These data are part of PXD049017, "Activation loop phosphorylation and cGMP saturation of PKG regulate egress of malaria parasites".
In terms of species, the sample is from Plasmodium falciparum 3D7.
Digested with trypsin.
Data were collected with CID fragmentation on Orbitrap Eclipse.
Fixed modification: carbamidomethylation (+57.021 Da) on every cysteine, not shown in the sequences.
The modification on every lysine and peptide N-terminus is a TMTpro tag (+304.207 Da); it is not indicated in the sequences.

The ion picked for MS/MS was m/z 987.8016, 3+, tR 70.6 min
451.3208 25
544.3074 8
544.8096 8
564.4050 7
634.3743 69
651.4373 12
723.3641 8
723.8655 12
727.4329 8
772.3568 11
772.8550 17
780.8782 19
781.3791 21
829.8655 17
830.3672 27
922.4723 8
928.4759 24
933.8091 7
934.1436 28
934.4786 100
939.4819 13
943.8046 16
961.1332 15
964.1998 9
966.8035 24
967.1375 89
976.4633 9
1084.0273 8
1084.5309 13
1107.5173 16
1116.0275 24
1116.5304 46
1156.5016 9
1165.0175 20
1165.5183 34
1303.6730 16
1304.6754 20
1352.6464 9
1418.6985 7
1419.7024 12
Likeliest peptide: ITDIRS(ph)DNEDDSTSTM(ox)ESIK (fairly high)
Modifications: phosphorylation on S6 and oxidation on M16
Theoretical neutral mass: 2960.3819 Da
Bond coverage: 6 of 19
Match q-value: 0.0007
Source protein: Translocation associated membrane protein, putative (PF3D7_1403700, Q8IM57)
Taxon: Plasmodium falciparum
Assigned peaks:
* 451.3208 = y1 +K
* 564.4050 = y2 +I
* 651.4373 = y3 +S
* 1303.6730 = y9
* 1418.6985 = y10 +D
* 634.3743 = b3 +ITD
* 772.3568 = b10++
* 829.8655 = b11++ +D
* 544.3074 = b7-H3PO4++
* 723.3641 = b10-H3PO4++
* 780.8782 = b11-H3PO4++
* 544.8096 = b7-H3PO4++ isotope
* 723.8655 = b10-H3PO4++ isotope
* 772.8550 = b10++ isotope
* 781.3791 = b11-H3PO4++ isotope
* 830.3672 = b11++ isotope
* 1304.6754 = y9 isotope
* 1419.7024 = y10 isotope